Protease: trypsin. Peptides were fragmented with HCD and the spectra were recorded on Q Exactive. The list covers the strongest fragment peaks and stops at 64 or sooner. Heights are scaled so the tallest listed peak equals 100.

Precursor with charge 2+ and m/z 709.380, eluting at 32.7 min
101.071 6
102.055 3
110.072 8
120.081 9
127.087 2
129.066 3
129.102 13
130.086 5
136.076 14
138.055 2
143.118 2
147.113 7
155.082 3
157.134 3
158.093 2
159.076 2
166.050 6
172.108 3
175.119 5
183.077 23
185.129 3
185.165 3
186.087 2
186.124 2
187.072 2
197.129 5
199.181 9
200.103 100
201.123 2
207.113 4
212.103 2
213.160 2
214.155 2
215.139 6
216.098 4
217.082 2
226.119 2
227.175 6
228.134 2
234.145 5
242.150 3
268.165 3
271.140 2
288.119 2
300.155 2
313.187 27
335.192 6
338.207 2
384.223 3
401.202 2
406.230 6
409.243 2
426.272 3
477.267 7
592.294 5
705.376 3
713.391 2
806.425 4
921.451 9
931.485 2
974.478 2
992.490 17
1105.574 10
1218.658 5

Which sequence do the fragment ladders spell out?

Precursor at m/z 709.380 and 2+, hence neutral mass 1416.745 Da.

Take water plus a proton (19.018) as the start and read the y series from the C-terminus:
y1 147.113: +128.095 = K
y2 234.145: +87.032 = S
y3 335.192: +101.047 = T
y4 406.230: +71.038 = A
y5 477.267: +71.037 = A
y6 592.294: +115.027 = D
y7 705.376: +113.082 = L/I
y8 806.425: +101.049 = T
y9 921.451: +115.026 = D
y10 992.490: +71.039 = A
y11 1105.574: +113.084 = L/I
y12 1218.658: +113.084 = L/I
Intact peptide (MH+) less the final y ion: 199.09 = a gap (could be A + Q, in either order)

Reading the b ions from the N-terminus, with a proton (1.007) as the start:
b2 200.103: +199.096 = a gap (could be A + Q, in either order)
b3 313.187: +113.084 = L/I
b4 426.272: +113.085 = L/I

Result: <199.096>LLADTLDAATSK, incomplete where a mass is shown. Leu and Ile weigh the same, so both are written L.

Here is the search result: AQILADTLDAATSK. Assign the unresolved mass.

199.096 = AQ (calculated 199.096)
The peptide's calculated mass is 1416.746 Da.

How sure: confident
What each peak is: [(101.07, "imm. Q"), (129.10, "y1-H2O"), (130.09, "y1-NH3"), (147.11, "y1"), (157.13, "internal-LA-CO"), (159.08, "internal-AD-CO"), (172.11, "a2"), (183.08, "b2-NH3"), (185.13, "internal-LA"), (187.07, "internal-AD"), (197.13, "internal-TL-H2O"), (199.18, "internal-IL-CO"), (200.10, "b2"), (214.16, "internal-QI-CO"), (215.14, "internal-TL"), (217.08, "internal-DT"), (227.18, "internal-IL"), (234.15, "y2"), (242.15, "internal-QI"), (288.12, "internal-ADT"), (300.16, "internal-LAD"), (313.19, "b3"), (335.19, "y3"), (401.20, "internal-LADT"), (406.23, "y4"), (409.24, "b4-NH3"), (426.27, "b4"), (477.27, "y5"), (592.29, "y6"), (705.38, "y7"), (806.43, "y8"), (921.45, "y9"), (974.48, "y10-H2O"), (992.49, "y10"), (1105.57, "y11"), (1218.66, "y12")]